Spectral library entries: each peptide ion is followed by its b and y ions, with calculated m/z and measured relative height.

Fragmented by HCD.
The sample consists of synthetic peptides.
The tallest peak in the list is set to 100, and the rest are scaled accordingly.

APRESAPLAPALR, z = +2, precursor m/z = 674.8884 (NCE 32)
169.097:22 = b_2
175.119:100 = y_1
288.203:8 = y_2
325.198:21 = b_3
355.185:13 = b_7^2
411.727:7 = b_8^2
447.246:16 = b_9^2
454.241:11 = b_4
456.293:28 = y_4
495.772:13 = b_10^2
527.330:15 = y_5
531.291:7 = b_11^2
541.273:8 = b_5
590.844:54 = y_11^2
612.310:17 = b_6
639.370:23 = y_12^2
737.467:79 = y_7
808.504:18 = y_8
822.447:24 = b_8
893.484:85 = b_9
895.536:38 = y_9
1024.579:49 = y_10
1061.574:23 = b_11
1174.658:33 = b_12

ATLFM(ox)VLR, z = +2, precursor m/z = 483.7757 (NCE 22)
173.092:36 = b_2
175.119:14 = y_1
286.176:5 = b_3
288.203:9 = y_2
341.191:16 = y_5^2
387.271:14 = y_3
397.733:95 = y_6^2
433.245:3 = b_4
448.257:21 = y_7^2
534.307:44 = y_4
580.280:2 = b_5
679.348:3 = b_6
681.375:100 = y_5
792.432:2 = b_7
794.459:66 = y_6
895.507:3 = y_7

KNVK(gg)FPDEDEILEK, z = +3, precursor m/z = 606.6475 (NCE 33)
147.113:25 = y_1
243.145:11 = b_2
276.155:23 = y_2
292.679:17 = b_4^2
342.214:21 = b_3
366.214:6 = b_5^2
389.239:35 = y_3
414.740:6 = b_6^2
472.253:8 = b_7^2
502.324:17 = y_4
544.261:72 = y_9^2
584.351:44 = b_4
617.796:12 = y_10^2
631.366:23 = y_5
731.420:67 = b_5
746.393:28 = y_6
875.436:51 = y_7
990.463:78 = y_8
1087.515:100 = y_9
1234.584:17 = y_10

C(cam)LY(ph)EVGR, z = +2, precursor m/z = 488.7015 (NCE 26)
175.119:7 = y_1
232.140:22 = y_2
274.122:15 = b_2
331.209:11 = y_3
408.686:8 = y_6^2
460.251:18 = y_4
517.152:6 = b_3
646.194:5 = b_4
703.281:100 = y_5
816.365:12 = y_6